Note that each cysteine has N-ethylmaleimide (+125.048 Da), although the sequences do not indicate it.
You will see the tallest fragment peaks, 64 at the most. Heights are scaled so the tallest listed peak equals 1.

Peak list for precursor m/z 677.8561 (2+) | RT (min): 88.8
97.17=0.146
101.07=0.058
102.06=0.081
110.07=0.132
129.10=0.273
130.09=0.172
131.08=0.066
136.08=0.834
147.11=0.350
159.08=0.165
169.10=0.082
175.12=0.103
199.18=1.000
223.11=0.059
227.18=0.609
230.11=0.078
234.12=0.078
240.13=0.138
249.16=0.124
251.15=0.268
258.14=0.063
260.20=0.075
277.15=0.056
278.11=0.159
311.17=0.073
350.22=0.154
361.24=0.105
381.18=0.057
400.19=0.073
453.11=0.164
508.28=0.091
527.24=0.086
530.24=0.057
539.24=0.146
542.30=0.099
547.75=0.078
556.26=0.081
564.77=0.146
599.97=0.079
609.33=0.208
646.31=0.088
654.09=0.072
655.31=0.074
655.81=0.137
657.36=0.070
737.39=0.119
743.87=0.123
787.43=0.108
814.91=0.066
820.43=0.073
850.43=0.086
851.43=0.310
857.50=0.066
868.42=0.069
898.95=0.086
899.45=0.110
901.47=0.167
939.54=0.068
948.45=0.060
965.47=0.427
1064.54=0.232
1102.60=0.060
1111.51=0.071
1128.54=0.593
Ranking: {"LLYNNQTM(ox)TLK": "99%"}
Mods: oxidation on M8
Molecular formula: C59H99N15O19S
Precursor error: +1.0 ppm
Intensity explained: 62%
Backbone bonds with an ion: 9 of 10
Source protein: Short stop, isoform H (shot, A1Z9J3)
Measured neutral mass: 1353.698 Da
Residues the ladder does not order: none
What each peak is: 101.07 (imm. Q); 129.10 (y1-H2O); 130.09 (y1-NH3); 136.08 (imm. Y); 147.11 (y1); 199.18 (a2); 227.18 (b2); 230.11 (int. QT); 249.16 (int. LY-CO); 260.20 (y2); 277.15 (int. LY); 278.11 (int. YN); 361.24 (y3); 508.28 (y4); 556.26 (y9-NH3²⁺); 564.77 (y9²⁺); 609.33 (y5); 737.39 (y6); 787.43 (y7-CH4SO); 851.43 (y7); 948.45 (y8-NH3); 965.47 (y8); 1064.54 (y9-CH4SO); 1111.51 (y9-NH3); 1128.54 (y9)

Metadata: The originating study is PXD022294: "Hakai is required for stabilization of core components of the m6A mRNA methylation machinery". Sample organism: Drosophila melanogaster. Sample conditions: strain: S2R+; material: cells; genotype: control knockdown (lacZ dsRNA). Digest: trypsin. Fragmentation: HCD; instrument: Q Exactive Plus.